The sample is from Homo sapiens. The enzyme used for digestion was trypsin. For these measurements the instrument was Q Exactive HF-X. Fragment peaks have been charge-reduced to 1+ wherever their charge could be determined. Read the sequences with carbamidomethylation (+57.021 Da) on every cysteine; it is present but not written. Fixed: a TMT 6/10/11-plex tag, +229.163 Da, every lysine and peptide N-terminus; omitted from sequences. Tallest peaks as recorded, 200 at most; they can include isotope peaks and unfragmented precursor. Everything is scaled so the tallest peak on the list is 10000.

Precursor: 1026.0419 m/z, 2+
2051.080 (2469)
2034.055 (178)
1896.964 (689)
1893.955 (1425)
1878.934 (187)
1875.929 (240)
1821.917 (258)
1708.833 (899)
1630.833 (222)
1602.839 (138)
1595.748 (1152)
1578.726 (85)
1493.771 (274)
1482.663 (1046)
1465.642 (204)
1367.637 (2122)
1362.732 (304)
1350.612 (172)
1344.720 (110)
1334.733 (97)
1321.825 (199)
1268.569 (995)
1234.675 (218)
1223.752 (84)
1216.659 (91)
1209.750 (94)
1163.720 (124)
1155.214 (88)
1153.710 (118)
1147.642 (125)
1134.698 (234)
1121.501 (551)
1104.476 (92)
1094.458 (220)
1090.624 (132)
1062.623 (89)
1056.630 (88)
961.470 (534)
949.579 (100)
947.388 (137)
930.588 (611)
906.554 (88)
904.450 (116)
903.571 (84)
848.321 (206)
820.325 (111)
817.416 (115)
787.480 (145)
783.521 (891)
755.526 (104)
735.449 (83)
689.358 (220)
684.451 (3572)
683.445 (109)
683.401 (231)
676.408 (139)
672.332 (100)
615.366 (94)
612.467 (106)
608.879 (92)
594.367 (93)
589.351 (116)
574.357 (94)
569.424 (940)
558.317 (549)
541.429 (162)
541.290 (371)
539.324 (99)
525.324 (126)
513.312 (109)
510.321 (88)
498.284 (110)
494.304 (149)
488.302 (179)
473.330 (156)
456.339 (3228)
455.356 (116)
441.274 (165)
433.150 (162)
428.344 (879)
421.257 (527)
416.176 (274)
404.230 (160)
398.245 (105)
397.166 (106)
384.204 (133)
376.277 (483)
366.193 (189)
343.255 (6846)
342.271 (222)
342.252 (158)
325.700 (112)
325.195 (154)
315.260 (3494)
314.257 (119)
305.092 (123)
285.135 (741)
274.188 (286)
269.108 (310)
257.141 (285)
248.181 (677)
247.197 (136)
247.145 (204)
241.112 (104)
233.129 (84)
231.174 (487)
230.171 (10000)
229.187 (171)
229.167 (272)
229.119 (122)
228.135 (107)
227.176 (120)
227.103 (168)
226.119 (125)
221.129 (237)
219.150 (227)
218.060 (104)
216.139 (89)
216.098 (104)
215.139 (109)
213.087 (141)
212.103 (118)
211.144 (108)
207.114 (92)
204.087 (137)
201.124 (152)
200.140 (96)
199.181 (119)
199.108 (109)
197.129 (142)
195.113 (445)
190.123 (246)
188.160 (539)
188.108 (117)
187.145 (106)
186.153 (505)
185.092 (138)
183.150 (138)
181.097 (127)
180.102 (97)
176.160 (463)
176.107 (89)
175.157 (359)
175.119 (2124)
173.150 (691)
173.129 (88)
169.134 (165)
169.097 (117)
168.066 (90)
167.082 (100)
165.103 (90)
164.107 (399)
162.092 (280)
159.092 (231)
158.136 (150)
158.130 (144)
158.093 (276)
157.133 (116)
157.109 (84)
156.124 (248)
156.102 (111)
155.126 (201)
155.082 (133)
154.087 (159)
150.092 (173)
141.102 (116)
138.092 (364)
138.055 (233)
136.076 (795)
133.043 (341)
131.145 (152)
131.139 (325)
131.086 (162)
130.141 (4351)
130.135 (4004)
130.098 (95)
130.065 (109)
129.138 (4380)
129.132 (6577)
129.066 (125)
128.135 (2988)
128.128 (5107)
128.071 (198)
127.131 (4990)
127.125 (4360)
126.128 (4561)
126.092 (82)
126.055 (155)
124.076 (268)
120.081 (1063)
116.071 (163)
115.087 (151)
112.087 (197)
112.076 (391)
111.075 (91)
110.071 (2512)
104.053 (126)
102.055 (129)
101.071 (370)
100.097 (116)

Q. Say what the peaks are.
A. [(175.119, "y1"), (274.188, "y2"), (421.257, "y3"), (558.317, "y4"), (689.358, "y5"), (817.416, "y6"), (904.450, "y7"), (961.470, "y8"), (1121.501, "y9"), (1268.569, "y10"), (1367.637, "y11"), (1482.663, "y12"), (1595.748, "y13"), (1708.833, "y14"), (343.255, "b1"), (456.339, "b2"), (569.424, "b3"), (684.451, "b4"), (783.521, "b5"), (930.588, "b6"), (1090.624, "b7"), (1147.642, "b8"), (1234.675, "b9"), (1362.732, "b10"), (1493.771, "b11"), (1630.833, "b12"), (157.109, "y1-H2O"), (158.093, "y1-NH3"), (404.230, "y3-NH3"), (541.290, "y4-NH3"), (672.332, "y5-NH3"), (1104.476, "y9-NH3"), (1350.612, "y11-NH3"), (1465.642, "y12-NH3"), (1578.726, "y13-NH3"), (1216.659, "b9-H2O"), (1344.720, "b10-H2O"), (315.260, "a1"), (428.344, "a2"), (541.429, "a3"), (755.526, "a5"), (1062.623, "a7"), (1334.733, "a10"), (1602.839, "a12"), (2051.080, "precursor"), (199.181, "internal IL-CO"), (201.124, "internal LD-CO"), (216.098, "internal SQ"), (218.060, "internal CG"), (219.150, "internal VF-CO"), (227.176, "internal IL"), (229.119, "internal LD"), (241.112, "internal MH-CO"), (247.145, "internal VF"), (257.141, "internal HF-CO"), (269.108, "internal MH"), (285.135, "internal HF"), (305.092, "internal CGS"), (384.204, "internal HFV"), (397.166, "internal QMH"), (416.176, "internal MHF"), (433.150, "internal CGSQ"), (441.274, "internal ILDV"), (101.071, "imm Q"), (104.053, "imm M"), (110.071, "imm H"), (112.087, "imm R-NH3"), (120.081, "imm F"), (133.043, "imm C(cam)"), (230.171, "whole tag"), (126.128, "reporter"), (127.125, "reporter"), (127.131, "reporter"), (128.128, "reporter"), (128.135, "reporter"), (129.132, "reporter"), (129.138, "reporter"), (130.135, "reporter"), (130.141, "reporter"), (131.139, "reporter"), (131.145, "reporter"), (111.075, "imm H 13C"), (231.174, "whole tag 13C")]

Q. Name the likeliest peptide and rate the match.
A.
1. LILDVFCGSQMHFVR | 99%

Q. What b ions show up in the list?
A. b1, b2, b3, b4, b5, b6, b7, b8, b9, b10, b11 and b12.

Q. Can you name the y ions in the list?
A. y1, y2, y3, y4, y5, y6, y7, y8, y9, y10, y11, y12, y13 and y14.

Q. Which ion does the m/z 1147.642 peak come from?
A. You are looking at b8 at m/z 1147.642, which corresponds to the first 8 residues (LILDVFCG), charge 1+.